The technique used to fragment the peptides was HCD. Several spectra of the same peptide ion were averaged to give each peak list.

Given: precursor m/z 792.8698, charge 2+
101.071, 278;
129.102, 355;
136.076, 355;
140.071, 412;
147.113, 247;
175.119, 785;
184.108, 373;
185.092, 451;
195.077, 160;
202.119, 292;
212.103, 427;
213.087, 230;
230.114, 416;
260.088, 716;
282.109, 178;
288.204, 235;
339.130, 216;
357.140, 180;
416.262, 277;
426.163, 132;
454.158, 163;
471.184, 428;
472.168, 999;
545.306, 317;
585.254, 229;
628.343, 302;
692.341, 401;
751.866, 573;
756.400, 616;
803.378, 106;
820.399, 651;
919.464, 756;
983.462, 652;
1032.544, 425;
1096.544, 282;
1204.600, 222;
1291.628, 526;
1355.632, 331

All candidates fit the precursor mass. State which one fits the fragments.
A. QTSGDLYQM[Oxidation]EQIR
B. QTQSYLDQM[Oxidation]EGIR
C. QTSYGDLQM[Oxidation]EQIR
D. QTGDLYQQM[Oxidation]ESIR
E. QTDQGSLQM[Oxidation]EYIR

A: QTSGDLYQM[Oxidation]EQIR. Matched b and y ion counts: 10 for A, 4 for B, 8 for C, 4 for D and 4 for E.

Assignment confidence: firm
Peak annotations:
* 472.168 = b(5)-17
* 175.119 = y(1)
* 919.464 = y(7)-64
* 260.088 = internal SGD
* 983.462 = y(7)
* 820.399 = y(6)
* 756.400 = y(6)-64
* 1291.628 = y(11)-64
* 471.184 = b(5)-18
* 212.103 = b(2)-18
* 1032.544 = y(8)-64
* 230.114 = b(2)
* 692.341 = y(5)
* 136.076 = immonium Y
* 1355.632 = y(11)
* 545.306 = y(4)
* 628.343 = y(5)-64
* 202.119 = a(2)
* 1096.544 = y(8)
* 101.071 = a(1)
* 416.262 = y(3)
* 288.204 = y(2)
* 213.087 = b(2)-17
* 585.254 = b(6)-17
* 1204.600 = y(10)-64
* 357.140 = b(4)-17
* 803.378 = y(6)-17